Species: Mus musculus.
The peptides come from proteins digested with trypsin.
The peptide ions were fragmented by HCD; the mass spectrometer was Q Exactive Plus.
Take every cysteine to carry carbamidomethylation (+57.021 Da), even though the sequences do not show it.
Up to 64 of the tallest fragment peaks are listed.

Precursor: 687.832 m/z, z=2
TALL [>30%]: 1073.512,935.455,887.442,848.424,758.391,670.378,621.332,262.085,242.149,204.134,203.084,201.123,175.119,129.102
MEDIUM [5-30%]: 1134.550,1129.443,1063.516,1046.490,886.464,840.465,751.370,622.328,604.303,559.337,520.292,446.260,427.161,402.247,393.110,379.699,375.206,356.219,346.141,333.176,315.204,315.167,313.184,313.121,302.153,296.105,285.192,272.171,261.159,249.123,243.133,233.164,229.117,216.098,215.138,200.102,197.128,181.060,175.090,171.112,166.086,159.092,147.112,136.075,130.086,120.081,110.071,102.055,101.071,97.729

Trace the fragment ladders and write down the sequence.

Precursor record: m/z 687.832 | charge 2+ | neutral mass 1373.649 Da.

y ladder, starting at 19.018 for water plus a proton, read from the C-terminus:
y1 175.119: +156.101 = R
y2 272.171: +97.052 = P
y4 520.292: +248.121 = a gap that fits F + T (order open)
y5 621.332: +101.040 = T
y6 758.391: +137.059 = H
y7 887.442: +129.051 = E
y8 1073.512: +186.070 = W
Step from the last y ion to MH+: 301.14 = residues not identified by this step

The b series is read from the N-terminus and starts from a proton (1.007):
b2 203.084: +202.077 = a gap that fits A + M, or D + S, or T + T (order open)
b3 302.153: +99.069 = V

Reading, N- to C-terminus: [202.077]VWEHT[248.121]PR (unresolved stretches are given as masses).

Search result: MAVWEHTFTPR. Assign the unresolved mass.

The gap of 202.077 is MA, calculated 202.078.
The gap of 248.121 is FT, calculated 248.116.
Peptide mass: 1373.655 Da (calculated).

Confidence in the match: firm
Labelled peaks: 203.084 is b2 | 887.442 is y7 | 758.391 is y6 | 621.332 is y5 | 175.119 is y1 | 1073.512 is y8 | 120.081 is F immonium | 159.092 is W immonium | 110.071 is H immonium | 175.090 is a2 | 302.153 is b3 | 272.171 is y2 | 604.303 is y5-NH3 | 102.055 is E immonium | 520.292 is y4 | 379.699 is y6^2+